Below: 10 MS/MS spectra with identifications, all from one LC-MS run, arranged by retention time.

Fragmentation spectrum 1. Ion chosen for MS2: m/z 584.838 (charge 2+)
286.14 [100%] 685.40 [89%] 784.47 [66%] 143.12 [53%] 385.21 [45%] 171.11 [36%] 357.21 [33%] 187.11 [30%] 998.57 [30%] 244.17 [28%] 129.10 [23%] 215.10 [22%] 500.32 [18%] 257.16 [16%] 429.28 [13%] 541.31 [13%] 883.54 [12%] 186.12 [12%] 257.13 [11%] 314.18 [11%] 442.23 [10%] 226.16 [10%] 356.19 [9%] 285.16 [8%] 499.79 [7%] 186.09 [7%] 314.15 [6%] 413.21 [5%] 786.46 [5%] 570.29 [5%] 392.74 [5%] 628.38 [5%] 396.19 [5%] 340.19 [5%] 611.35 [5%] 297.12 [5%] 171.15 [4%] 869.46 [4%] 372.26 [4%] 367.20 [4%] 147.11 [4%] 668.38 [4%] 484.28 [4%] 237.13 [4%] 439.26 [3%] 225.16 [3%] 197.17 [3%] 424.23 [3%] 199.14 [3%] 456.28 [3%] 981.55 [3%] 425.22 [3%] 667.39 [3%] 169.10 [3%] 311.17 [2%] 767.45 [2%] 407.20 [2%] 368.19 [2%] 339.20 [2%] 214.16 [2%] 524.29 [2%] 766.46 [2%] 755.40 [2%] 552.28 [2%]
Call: AVDVVGQAGKPK
Probability correct: 0.99
Order not fixed by the main ion series: A1-V2
Peak labels:
b3	286.14
y7	685.40
y8	784.47
a2	143.12
b4	385.21
b2	171.11
a4	357.21
int VD-CO	187.11
y10	998.57
y2	244.17
y1-H2O	129.10
int VD	215.10
y5	500.32
int AGK	257.16
y4	429.28
y9	883.54
int GK	186.12
int GQA	257.13
y2-H2O	226.16
int VGQA	356.19
int VGQ	285.16
y10++	499.79
int GQ	186.09
int GQAG	314.15
y8++	392.74
y6	628.38
y6-NH3	611.35
int VV-CO	171.15
y3	372.26
b4-H2O	367.20
y1	147.11
y7-NH3	668.38
b5	484.28
int VV	199.14
a5	456.28
y10-NH3	981.55
y8-NH3	767.45

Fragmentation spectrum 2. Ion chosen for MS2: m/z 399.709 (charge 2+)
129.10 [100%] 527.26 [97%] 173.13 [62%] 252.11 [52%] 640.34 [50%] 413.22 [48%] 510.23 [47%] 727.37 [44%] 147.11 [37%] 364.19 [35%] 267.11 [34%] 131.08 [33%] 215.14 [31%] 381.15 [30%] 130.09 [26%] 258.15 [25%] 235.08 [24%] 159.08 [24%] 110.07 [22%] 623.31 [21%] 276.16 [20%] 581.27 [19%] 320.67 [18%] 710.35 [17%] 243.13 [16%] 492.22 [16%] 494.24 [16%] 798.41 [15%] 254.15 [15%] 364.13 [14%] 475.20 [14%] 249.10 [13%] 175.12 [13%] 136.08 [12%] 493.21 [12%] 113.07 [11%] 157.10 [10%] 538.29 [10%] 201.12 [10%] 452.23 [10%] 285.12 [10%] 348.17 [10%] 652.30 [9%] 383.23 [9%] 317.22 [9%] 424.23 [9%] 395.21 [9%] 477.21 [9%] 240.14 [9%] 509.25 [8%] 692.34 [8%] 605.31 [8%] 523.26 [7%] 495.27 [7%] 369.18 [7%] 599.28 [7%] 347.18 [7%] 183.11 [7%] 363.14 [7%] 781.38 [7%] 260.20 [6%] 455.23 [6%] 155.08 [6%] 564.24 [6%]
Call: ASINHEK
Probability correct: 0.99
Order not fixed by the main ion series: none
Peak labels:
y1-H2O	129.10
y4	527.26
int SI-CO	173.13
int NH	252.11
y5	640.34
y3	413.22
y4-NH3	510.23
y6	727.37
y1	147.11
y6++	364.19
int HE	267.11
a2	131.08
int NHE	381.15
y1-NH3	130.09
y2-H2O	258.15
b2	159.08
imm(H)	110.07
y2	276.16
y5++	320.67
y6-NH3	710.35
int INHE	494.24
p	798.41
b3-H2O	254.15
int HE-H2O	249.10
int SI	201.12
int SINH	452.23
y3-H2O	395.21
y4-H2O	509.25
b5	523.26
a5	495.27
int SI-H2O	183.11
int NHE-H2O	363.14

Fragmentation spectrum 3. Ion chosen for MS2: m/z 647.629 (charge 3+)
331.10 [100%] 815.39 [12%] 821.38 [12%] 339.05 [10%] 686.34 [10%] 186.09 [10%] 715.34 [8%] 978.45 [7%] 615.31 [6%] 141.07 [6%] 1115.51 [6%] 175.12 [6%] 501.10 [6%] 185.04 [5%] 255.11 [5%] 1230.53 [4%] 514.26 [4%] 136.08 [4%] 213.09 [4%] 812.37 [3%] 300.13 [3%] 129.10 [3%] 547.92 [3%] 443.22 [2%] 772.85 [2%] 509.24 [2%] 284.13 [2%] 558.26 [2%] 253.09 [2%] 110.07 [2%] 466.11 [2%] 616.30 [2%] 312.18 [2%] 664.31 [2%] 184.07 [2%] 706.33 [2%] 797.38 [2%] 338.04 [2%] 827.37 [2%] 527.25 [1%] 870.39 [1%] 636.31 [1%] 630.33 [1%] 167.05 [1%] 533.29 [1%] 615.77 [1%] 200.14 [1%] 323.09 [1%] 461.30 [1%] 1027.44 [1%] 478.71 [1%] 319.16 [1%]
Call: GGANPDAKDHYEATAMHR
Probability correct: 0.99
Order not fixed by the main ion series: G1-A3, A7-K8
Peak labels:
y7	815.39
y14++	821.38
y6	686.34
b3	186.09
y12++	715.34
y8	978.45
y5	615.31
y9	1115.51
y1	175.12
y10	1230.53
y4	514.26
imm(Y)	136.08
y14-H2O++	812.37
b4	300.13
y3	443.22
y13++	772.85
int PDA	284.13
y9++	558.26
imm(H)	110.07
y2	312.18
int PDAKDH	664.31
y12-H2O++	706.33
y7-H2O	797.38
int PDAKD	527.25
y10++	615.77

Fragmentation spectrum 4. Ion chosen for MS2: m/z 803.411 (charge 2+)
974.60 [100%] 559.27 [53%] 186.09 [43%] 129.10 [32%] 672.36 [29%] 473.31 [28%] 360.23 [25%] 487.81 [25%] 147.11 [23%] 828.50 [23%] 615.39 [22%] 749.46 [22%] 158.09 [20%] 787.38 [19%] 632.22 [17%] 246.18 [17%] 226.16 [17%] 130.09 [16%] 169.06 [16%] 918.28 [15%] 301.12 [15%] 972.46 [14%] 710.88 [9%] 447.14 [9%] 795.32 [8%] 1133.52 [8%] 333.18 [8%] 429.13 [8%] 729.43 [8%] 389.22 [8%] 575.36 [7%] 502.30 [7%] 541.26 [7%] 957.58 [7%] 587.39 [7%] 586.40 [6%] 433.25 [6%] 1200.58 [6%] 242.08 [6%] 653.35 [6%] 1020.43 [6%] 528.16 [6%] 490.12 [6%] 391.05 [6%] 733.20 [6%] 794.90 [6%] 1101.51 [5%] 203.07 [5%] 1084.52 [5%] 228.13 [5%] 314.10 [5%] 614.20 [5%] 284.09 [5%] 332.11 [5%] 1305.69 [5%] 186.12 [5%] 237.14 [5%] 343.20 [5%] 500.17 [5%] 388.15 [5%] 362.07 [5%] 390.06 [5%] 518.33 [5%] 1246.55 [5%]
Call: NADSEDPKYIINVK
Probability correct: 0.99
Order not fixed by the main ion series: N1-A2, E5-D6, P7-K8
Peak labels:
y8	974.60
b2	186.09
y1-H2O	129.10
y4	473.31
y3	360.23
y8++	487.81
y1	147.11
int PKYII	615.39
y6	749.46
a2	158.09
b6	632.22
y2	246.18
int PK	226.16
y1-NH3	130.09
b2-NH3	169.06
b3	301.12
y12++	710.88
int DSED	447.14
b10	1133.52
int PKYIIN	729.43
int PKY	389.22
int PKYI	502.30
y8-NH3	957.58
y5	586.40
y11++	653.35
b9	1020.43
p-NH3++	794.90
int DS	203.07
int IN	228.13
int DSE-H2O	314.10
b6-H2O	614.20
b3-NH3	284.09
int DSE	332.11
y11	1305.69
y3-NH3	343.20
b5-NH3	500.17
b4	388.15
int KYII	518.33

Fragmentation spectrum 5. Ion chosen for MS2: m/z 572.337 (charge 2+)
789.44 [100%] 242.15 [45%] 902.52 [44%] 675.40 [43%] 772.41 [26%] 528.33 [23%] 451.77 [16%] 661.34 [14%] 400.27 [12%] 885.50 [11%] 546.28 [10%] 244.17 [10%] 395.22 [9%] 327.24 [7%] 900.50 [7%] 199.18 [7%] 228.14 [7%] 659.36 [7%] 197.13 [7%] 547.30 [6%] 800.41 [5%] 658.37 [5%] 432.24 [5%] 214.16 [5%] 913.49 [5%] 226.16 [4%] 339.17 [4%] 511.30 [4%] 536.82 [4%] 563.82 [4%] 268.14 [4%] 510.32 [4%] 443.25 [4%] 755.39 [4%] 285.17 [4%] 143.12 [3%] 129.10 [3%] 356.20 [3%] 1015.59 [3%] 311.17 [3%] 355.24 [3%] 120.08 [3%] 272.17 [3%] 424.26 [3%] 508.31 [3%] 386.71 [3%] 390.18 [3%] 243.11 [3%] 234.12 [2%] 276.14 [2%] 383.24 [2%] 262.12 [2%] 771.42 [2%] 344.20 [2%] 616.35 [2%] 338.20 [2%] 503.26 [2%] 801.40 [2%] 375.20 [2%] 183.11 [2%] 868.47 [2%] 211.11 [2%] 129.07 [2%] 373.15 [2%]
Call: AGIINFQRPK
Probability correct: 0.99
Order not fixed by the main ion series: P9-K10
Peak labels:
y6	789.44
b3	242.15
y7	902.52
y5	675.40
y6-NH3	772.41
y4	528.33
y7++	451.77
y3	400.27
y7-NH3	885.50
int NFQR	546.28
y2	244.17
y6++	395.22
a4	327.24
b8	900.50
int IN	228.14
y5-NH3	658.37
int FQR	432.24
a3	214.16
y2-H2O	226.16
y4-NH3	511.30
y9++	536.82
p-NH3++	563.82
y4-H2O	510.32
y7-NH3++	443.25
int QR	285.17
y1-H2O	129.10
b4	355.24
imm(F)	120.08
y8++	508.31
y6-NH3++	386.71
int NFQ	390.18
int NF-CO	234.12
int FQ	276.14
y3-NH3	383.24
int NF	262.12
b6	616.35
y5++	338.20
int INFQ	503.26
int INF	375.20
b2	129.07

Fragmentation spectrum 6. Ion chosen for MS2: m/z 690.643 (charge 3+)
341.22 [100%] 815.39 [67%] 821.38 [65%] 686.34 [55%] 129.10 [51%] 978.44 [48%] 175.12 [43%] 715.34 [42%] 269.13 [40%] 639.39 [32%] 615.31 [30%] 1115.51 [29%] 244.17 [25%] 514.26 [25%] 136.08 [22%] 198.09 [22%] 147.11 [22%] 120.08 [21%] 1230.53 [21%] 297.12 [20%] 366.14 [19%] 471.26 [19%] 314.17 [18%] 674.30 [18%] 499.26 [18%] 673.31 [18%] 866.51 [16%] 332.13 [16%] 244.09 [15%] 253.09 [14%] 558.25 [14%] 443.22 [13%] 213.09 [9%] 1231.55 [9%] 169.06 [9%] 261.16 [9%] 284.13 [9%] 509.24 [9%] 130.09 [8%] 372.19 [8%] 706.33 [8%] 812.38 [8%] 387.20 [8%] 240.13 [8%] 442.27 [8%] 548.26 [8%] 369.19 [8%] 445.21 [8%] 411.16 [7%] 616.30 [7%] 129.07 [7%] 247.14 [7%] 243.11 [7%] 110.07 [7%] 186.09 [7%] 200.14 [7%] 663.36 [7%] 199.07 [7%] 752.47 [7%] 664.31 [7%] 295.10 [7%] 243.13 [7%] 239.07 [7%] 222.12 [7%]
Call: EGGANPDAKDHYEATAMHR
Probability correct: 0.99
Order not fixed by the main ion series: E1-G3, A4-N5, P6-D7, A8-K9, M17-H18
Peak labels:
y7	815.39
y14++	821.38
y6	686.34
y8	978.44
y1	175.12
y12++	715.34
y5	615.31
y9	1115.51
y4	514.26
imm(Y)	136.08
y10	1230.53
b4-H2O	297.12
b3	244.09
int DH	253.09
y9++	558.25
y3	443.22
int PD	213.09
b2-H2O	169.06
int PDA	284.13
y12-H2O++	706.33
y14-H2O++	812.38
b5-H2O	411.16
int GA	129.07
int GAN	243.11
imm(H)	110.07
int AN	186.09
int AK	200.14
int PDAKDH	664.31

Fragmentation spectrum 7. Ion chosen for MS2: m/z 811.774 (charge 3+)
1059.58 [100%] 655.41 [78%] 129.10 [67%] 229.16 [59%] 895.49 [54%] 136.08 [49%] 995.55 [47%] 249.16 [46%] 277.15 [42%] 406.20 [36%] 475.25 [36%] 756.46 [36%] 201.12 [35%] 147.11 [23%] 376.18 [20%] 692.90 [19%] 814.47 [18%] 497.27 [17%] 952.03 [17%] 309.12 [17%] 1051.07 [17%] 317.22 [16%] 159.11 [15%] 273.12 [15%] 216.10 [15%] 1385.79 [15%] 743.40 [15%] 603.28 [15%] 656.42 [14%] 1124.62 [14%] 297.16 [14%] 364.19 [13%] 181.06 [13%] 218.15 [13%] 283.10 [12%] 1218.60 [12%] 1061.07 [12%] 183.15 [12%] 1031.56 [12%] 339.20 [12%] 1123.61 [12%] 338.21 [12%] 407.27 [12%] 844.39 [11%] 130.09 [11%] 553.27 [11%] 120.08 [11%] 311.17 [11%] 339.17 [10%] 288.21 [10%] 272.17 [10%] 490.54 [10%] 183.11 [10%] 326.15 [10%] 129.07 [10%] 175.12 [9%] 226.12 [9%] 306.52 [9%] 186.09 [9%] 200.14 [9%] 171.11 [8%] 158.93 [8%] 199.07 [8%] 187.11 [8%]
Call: VSQGASIYIENKEEKTPLQVAK with an M+1 precursor
Probability correct: 0.90
Order not fixed by the main ion series: V1-S2, G4-A5, Y8-E10, N11-K15, P17-Q19
Peak labels:
y19++	1059.58
y6	655.41
y1-H2O	129.10
y15++	895.49
imm(Y)	136.08
y17++	995.55
int IY-CO	249.16
int IY	277.15
int YIE	406.20
y7	756.46
y2-NH3	201.12
y1	147.11
y12++	692.90
y16++	952.03
y19-NH3++	1051.07
y3	317.22
y3++	159.11
int SQG	273.12
int SQ	216.10
y10-H2O	1124.62
b3-H2O	297.16
int SIY	364.19
y2	218.15
int PLQ	339.20
y20++	1123.61
y1-NH3	130.09
int GA	129.07
int QG	186.09
y2-H2O	200.14
int VA	171.11
b2	187.11

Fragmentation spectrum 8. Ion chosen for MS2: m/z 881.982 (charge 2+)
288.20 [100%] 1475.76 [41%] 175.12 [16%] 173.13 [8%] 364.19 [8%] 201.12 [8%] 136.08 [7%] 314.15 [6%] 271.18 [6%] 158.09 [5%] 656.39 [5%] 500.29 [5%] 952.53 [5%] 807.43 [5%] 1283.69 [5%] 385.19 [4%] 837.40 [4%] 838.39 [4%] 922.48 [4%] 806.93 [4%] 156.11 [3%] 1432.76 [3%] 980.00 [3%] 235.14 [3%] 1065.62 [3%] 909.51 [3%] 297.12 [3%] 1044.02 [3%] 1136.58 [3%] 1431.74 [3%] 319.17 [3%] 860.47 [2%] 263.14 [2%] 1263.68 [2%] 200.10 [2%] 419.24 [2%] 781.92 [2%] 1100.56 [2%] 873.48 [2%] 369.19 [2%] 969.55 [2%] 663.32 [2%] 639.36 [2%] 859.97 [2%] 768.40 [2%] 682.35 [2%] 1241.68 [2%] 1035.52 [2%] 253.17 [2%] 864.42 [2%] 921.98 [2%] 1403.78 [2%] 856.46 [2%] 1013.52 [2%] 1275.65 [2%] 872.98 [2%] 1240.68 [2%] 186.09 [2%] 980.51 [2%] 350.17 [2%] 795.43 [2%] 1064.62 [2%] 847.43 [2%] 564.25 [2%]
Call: TVYVSMIALERPDLR
Probability correct: 0.99
Order not fixed by the main ion series: T1-V2, V4-I7, A8-E10, P12-D13
Peak labels:
y2	288.20
b13	1475.76
y1	175.12
a2	173.13
b3	364.19
b2	201.12
imm(Y)	136.08
y2-NH3	271.18
y1-NH3	158.09
y5	656.39
y4	500.29
y8-NH3	952.53
y11-NH3	1283.69
int VY-CO	235.14
int VY	263.14
b11	1263.68
y13++	781.92
p-H2O++ iso1	873.48
int RPD	369.19
y8	969.55
b6-H2O	663.32
y5-NH3	639.36
y6-NH3	768.40
p-H2O++	872.98
int YVS	350.17
y9-H2O	1064.62
b8-H2O	847.43

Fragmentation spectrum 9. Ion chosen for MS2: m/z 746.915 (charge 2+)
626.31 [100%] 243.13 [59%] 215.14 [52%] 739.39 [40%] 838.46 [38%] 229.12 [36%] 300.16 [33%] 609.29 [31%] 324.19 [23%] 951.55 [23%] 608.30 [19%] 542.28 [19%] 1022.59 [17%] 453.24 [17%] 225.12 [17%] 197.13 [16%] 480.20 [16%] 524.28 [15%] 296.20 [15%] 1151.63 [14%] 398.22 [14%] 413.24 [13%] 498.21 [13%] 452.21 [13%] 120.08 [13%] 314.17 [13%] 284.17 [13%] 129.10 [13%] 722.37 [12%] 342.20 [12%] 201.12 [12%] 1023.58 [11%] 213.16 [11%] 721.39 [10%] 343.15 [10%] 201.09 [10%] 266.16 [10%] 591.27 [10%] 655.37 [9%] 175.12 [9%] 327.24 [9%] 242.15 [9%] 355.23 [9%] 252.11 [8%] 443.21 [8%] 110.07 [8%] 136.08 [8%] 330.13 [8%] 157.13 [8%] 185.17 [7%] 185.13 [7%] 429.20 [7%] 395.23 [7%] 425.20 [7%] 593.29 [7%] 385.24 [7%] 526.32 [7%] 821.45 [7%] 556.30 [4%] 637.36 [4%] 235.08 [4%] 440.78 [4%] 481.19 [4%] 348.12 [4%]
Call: ELVEAIVLPMNHK
Probability correct: 0.99
Order not fixed by the main ion series: E1-L2, P9-M10, H12-K13
Peak labels:
y5	626.31
b2	243.13
a2	215.14
y6	739.39
y7	838.46
int VE	229.12
int VEA	300.16
y5-NH3	609.29
b3-H2O	324.19
y8	951.55
b5	542.28
y9	1022.59
b4-H2O	453.24
b2-H2O	225.12
int PMNH	480.20
b5-H2O	524.28
y10	1151.63
y3	398.22
int LVEA	413.24
int EAI	314.17
y2	284.17
y1-H2O	129.10
y6-NH3	722.37
b3	342.20
int VE-CO	201.12
int LV	213.16
int PMN	343.15
int EA	201.09
y2-H2O	266.16
b6	655.37
int NH	252.11
imm(H)	110.07
int AI-CO	157.13
int LV-CO	185.17
int AI	185.13
b6-H2O	637.36

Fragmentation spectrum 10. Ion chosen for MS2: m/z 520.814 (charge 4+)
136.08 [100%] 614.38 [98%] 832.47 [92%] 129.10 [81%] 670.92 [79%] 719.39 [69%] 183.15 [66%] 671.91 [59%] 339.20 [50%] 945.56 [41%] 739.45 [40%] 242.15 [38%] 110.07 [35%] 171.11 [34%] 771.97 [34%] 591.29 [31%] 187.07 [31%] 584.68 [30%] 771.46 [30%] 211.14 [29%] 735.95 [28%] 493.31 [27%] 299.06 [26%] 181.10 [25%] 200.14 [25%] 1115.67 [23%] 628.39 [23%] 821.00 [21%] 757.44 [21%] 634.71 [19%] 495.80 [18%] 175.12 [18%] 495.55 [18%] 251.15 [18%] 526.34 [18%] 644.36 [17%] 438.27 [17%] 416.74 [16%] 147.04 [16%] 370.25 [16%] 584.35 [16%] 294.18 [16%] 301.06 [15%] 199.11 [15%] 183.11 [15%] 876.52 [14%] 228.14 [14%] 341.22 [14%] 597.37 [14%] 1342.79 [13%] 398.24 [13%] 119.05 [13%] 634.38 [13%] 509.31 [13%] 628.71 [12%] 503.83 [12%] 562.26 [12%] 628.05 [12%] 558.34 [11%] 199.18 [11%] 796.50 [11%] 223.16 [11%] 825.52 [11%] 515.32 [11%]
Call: TPLQVAKGGLGLILKRMVEG
Probability correct: 0.99
Order not fixed by the main ion series: L3-Q4, G9-L10, G11-L12, R16-G20
Peak labels:
y7	832.47
y6	719.39
y13++	671.91
int PLQ	339.20
y8	945.56
a2	171.11
y15++ iso1	771.97
y5	591.29
y2-H2O	187.07
y15++	771.46
y14++	735.95
b2-H2O	181.10
y10	1115.67
y16++	821.00
y19++++ iso1	495.80
y19++++	495.55
int PLQV	438.27
y7++	416.74
b3-H2O	294.18
b2	199.11
y17-NH3++	876.52
int GGL	228.14
int LQV	341.22
y13	1342.79
b8++	398.24
y12-H2O++	634.38
int PLQVA	509.31
y18+++	628.05
y10++	558.34
int KRMV	515.32

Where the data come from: Origin (species): Homo sapiens. The fragments were produced by HCD.